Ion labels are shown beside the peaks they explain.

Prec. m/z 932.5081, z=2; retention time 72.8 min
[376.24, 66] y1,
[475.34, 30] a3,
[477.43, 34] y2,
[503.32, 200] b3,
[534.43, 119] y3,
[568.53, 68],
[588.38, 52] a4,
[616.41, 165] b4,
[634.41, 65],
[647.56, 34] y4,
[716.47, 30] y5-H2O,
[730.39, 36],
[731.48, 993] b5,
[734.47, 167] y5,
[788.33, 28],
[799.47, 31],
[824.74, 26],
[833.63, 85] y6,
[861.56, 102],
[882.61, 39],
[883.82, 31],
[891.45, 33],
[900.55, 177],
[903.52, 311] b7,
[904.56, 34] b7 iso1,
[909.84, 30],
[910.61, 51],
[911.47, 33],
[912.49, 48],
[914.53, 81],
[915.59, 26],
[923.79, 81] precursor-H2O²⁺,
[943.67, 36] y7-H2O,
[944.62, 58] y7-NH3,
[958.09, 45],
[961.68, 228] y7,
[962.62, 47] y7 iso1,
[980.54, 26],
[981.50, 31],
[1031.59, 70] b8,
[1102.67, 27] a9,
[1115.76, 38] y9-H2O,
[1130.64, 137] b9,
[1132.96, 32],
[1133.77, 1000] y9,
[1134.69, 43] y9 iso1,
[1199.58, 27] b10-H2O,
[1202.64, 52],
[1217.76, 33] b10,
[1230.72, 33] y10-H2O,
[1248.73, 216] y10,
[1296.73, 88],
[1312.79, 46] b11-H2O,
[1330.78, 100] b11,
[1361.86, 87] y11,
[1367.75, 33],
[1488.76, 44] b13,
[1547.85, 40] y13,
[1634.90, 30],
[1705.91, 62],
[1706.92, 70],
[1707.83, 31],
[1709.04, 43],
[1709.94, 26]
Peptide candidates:
1. (+229.16)-SGELN(+0.98)GDQVSLGTK(+229.16): secure
PTMs: a TMT 6/10/11-plex tag on the N-terminus, deamidation on N5 and a TMT 6/10/11-plex tag on K14
Formula: C73[13C]8H136N18[15N]2O29
Monoisotopic mass: 1862.9991 Da
Mass error: +1.4 ppm
Species: Homo sapiens
Neutral mass: 1863.002 Da
Order taken from the database: G2-E3, G6-D7

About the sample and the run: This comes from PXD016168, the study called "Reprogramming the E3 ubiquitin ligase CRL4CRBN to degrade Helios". The sample was obtained from Homo sapiens. Conditions of this sample: run type: fraction series; strain: Jurkat; material: cells; health: T-cell acute lymphoblastic leukemia cell line; time: 4 hours; tmt channels: vehicle (DMSO) x3, ALV1 1 µM, ALV2 1 µM; fraction: 21. Protein digestion was performed with trypsin. MS2 spectra: CID, acquired on Orbitrap Fusion Lumos. Expect fragment mass errors of up to 0.5 m/z.